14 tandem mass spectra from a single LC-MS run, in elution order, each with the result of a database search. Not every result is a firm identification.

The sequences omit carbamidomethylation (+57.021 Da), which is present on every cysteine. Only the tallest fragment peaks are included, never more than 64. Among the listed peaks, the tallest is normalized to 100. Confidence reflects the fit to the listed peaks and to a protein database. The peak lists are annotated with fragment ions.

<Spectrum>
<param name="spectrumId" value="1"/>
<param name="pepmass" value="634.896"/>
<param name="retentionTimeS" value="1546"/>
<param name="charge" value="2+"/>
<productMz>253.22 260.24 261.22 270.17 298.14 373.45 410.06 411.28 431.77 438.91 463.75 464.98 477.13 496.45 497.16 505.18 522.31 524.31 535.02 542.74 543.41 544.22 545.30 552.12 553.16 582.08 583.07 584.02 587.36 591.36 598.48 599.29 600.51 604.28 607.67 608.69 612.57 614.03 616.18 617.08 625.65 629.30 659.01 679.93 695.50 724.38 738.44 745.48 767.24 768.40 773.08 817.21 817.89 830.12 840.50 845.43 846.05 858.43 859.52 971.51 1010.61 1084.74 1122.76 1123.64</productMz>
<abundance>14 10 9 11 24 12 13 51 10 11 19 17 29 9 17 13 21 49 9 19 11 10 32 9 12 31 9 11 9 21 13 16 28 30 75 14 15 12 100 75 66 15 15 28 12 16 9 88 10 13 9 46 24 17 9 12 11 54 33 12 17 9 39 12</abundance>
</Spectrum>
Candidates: no reliable match

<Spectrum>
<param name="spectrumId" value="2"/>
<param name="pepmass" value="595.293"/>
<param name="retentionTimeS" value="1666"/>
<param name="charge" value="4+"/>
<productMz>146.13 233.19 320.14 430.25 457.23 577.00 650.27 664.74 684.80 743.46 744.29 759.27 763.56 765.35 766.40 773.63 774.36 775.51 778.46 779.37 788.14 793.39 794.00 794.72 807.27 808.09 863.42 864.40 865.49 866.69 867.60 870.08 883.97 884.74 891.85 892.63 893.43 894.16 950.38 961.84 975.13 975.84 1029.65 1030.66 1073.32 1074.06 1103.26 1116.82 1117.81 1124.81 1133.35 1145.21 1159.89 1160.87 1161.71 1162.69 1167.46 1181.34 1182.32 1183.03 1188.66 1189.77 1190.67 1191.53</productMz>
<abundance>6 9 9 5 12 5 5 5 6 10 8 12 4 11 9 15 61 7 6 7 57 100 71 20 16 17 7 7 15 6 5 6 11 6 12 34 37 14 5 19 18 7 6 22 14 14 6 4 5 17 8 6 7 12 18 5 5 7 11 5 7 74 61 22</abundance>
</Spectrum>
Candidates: no confident match

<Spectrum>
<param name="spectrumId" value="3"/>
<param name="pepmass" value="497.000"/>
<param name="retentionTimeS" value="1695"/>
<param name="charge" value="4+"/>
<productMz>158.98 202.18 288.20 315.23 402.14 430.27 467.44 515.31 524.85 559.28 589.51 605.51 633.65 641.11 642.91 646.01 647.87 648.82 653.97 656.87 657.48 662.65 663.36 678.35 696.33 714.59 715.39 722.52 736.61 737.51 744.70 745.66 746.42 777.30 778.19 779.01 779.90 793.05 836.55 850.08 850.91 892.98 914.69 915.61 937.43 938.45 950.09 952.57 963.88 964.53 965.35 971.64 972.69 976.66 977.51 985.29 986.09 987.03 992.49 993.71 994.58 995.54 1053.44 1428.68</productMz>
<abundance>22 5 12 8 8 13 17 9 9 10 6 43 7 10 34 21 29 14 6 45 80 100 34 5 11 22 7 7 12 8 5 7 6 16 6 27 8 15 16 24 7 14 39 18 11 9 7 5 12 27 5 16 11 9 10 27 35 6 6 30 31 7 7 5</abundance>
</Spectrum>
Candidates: none found

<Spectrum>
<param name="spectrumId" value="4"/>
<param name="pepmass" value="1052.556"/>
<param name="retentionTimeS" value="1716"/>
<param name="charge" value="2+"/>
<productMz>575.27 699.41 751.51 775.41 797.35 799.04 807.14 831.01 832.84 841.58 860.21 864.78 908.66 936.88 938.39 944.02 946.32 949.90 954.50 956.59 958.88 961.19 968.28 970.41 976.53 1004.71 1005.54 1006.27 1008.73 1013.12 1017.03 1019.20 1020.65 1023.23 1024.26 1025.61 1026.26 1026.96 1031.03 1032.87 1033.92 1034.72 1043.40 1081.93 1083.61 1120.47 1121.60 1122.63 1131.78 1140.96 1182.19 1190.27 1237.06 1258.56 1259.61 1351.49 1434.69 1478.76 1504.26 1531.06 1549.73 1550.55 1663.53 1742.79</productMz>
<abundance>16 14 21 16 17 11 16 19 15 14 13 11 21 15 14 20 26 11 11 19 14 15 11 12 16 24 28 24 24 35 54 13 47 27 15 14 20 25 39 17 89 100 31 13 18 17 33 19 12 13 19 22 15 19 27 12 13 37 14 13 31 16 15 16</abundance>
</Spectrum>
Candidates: unassigned

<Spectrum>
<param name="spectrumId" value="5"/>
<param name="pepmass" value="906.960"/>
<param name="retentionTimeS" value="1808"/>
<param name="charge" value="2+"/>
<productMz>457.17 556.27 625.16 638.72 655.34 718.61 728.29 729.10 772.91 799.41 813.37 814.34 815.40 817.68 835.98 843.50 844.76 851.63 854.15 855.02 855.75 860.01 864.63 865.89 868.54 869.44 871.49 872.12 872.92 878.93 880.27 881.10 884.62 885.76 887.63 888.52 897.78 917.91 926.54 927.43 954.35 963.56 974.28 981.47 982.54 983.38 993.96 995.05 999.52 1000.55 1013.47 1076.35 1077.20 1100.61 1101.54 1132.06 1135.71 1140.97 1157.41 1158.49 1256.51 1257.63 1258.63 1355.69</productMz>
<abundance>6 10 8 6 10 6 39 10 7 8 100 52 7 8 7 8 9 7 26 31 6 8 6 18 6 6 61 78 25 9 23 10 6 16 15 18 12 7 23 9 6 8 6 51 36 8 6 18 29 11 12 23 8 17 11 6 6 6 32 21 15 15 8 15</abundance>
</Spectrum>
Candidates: not identified

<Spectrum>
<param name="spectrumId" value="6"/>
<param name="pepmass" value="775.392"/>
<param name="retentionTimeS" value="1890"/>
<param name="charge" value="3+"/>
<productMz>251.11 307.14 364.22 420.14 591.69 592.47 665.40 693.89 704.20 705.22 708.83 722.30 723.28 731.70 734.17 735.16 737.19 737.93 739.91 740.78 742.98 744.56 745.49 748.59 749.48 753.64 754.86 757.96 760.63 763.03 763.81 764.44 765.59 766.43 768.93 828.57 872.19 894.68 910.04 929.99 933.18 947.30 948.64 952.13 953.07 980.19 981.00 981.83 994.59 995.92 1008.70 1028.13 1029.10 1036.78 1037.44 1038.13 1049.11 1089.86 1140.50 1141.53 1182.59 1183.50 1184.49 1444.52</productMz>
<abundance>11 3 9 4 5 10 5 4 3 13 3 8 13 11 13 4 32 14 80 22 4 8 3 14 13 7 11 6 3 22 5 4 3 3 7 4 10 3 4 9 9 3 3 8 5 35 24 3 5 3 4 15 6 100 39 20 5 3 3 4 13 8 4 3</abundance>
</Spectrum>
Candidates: unassigned

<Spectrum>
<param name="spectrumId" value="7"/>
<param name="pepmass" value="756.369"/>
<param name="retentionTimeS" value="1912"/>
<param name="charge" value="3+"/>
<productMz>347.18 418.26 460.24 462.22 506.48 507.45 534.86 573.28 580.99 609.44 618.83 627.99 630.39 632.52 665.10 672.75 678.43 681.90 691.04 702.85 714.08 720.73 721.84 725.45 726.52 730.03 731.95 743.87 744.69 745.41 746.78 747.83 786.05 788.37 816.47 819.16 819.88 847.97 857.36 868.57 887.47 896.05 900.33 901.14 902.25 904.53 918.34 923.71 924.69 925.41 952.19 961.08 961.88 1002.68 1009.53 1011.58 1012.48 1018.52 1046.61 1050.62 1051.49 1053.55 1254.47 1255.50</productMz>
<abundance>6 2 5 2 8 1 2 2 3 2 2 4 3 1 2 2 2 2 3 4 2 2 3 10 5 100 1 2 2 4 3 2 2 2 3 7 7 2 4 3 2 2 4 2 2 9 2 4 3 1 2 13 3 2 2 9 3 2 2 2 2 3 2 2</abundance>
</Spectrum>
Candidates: not identified

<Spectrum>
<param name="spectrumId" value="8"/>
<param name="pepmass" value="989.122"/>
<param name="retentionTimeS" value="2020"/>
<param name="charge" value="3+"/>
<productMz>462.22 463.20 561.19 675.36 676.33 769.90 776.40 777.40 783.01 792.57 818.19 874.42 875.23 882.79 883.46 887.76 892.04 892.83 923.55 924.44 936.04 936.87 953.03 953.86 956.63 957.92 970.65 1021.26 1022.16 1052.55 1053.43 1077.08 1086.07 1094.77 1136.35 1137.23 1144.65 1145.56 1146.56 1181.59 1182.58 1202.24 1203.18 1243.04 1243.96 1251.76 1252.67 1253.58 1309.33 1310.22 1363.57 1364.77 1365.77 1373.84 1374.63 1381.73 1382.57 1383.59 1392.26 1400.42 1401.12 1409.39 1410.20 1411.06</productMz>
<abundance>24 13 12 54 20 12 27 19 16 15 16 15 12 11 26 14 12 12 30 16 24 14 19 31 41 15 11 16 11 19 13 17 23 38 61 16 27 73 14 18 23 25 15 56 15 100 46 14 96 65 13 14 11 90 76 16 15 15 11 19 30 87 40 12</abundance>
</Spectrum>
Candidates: unidentified

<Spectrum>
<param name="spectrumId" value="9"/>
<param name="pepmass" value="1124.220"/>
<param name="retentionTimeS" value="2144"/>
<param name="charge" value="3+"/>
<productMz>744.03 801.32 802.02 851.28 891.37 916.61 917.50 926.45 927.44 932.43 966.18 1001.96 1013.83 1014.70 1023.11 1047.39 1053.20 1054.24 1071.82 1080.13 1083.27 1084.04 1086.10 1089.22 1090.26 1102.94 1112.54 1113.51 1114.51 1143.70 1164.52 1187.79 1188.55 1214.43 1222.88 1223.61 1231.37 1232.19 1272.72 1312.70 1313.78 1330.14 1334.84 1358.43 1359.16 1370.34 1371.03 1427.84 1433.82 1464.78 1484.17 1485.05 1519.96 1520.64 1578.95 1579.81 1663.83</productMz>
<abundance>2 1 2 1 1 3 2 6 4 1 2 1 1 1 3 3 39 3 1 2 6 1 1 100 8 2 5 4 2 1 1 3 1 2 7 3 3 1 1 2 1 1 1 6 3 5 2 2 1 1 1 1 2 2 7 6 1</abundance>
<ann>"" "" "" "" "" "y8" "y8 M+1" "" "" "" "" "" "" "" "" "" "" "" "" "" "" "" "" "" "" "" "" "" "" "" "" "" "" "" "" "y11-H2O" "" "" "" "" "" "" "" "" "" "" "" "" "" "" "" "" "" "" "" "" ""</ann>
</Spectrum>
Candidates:
1. AESPVIPEIAEPAEAVANDPEPVEDTPSQGRR: 0.35

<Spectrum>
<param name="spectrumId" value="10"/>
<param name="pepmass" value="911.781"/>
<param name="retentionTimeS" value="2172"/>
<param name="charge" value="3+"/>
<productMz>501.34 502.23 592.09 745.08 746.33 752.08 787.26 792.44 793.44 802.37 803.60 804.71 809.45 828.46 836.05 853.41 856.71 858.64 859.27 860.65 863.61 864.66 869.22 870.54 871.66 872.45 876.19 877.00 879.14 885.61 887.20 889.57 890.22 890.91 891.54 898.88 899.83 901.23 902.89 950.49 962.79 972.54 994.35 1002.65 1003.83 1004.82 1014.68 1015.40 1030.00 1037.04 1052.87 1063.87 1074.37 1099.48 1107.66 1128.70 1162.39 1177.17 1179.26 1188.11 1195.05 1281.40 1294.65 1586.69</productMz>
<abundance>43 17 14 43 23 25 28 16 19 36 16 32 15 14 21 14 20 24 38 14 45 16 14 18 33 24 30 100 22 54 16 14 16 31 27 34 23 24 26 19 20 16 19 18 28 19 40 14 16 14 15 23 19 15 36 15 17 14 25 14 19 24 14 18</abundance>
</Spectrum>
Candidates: none found

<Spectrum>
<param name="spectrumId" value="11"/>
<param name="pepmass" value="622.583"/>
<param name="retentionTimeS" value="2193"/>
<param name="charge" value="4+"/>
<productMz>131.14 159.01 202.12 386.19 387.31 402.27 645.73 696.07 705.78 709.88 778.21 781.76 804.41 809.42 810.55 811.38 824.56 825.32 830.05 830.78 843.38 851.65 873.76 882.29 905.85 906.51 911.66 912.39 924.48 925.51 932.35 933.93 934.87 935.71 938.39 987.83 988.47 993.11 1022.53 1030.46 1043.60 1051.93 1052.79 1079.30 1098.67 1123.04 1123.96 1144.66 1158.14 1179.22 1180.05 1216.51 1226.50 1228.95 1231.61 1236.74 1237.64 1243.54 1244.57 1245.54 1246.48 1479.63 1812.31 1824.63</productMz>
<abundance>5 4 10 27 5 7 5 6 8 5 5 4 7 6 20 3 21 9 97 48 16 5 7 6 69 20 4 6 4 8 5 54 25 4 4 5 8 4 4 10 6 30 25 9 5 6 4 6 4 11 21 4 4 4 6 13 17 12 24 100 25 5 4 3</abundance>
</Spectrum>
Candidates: no confident match

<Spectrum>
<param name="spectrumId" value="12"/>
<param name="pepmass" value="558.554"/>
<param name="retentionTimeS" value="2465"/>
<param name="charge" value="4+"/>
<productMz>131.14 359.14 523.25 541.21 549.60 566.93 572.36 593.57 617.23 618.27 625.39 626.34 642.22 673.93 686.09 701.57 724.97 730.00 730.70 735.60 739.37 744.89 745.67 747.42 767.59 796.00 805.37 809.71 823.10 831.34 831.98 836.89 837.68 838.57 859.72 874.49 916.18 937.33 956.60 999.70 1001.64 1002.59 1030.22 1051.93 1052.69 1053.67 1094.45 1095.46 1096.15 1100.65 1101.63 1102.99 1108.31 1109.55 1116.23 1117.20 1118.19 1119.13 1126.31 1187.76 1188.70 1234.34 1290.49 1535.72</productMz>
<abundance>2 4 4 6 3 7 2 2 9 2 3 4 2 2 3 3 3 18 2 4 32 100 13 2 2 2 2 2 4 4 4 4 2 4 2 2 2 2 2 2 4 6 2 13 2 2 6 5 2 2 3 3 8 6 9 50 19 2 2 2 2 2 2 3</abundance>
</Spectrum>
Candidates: unknown

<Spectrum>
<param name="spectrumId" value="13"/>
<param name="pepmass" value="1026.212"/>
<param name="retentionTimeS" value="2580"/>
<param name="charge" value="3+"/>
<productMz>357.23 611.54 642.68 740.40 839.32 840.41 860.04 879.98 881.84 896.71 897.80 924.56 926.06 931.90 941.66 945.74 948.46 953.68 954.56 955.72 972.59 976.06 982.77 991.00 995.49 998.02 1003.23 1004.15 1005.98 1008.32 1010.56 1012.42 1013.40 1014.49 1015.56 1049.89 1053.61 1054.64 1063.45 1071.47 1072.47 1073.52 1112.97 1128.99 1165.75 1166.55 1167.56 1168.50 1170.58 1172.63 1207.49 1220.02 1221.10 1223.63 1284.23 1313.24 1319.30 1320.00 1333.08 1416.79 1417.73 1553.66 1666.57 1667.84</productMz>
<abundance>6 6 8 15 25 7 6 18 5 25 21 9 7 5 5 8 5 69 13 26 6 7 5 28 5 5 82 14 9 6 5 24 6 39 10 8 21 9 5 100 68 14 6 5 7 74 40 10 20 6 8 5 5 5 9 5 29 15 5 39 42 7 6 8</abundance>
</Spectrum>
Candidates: no confident match

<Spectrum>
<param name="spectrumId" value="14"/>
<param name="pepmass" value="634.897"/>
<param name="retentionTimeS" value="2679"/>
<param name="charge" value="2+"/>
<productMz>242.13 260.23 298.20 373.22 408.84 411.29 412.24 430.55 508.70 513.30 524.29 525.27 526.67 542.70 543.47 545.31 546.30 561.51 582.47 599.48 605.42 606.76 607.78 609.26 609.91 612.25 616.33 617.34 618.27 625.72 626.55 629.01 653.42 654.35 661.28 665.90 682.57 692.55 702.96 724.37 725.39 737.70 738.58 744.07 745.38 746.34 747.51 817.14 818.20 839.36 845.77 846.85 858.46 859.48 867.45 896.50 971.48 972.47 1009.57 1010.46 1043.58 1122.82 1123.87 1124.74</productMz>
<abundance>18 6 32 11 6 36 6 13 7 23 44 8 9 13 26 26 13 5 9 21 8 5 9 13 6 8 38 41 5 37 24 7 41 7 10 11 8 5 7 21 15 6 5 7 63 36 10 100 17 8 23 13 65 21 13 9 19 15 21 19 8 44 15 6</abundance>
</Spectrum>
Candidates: unassigned

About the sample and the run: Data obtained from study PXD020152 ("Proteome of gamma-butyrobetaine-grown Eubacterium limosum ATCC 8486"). The origin of the sample is Eubacterium limosum. Sample conditions: strain: ATCC 8486; genome: CP019962.1; material: cells; treatment: gamma-butyrobetaine as growth substrate; dose: 50 mM; medium: defined anaerobic low salt medium. Proteolysis was carried out with trypsin. Instrument used: Orbitrap Fusion. Fragment tolerance: 0.5 m/z.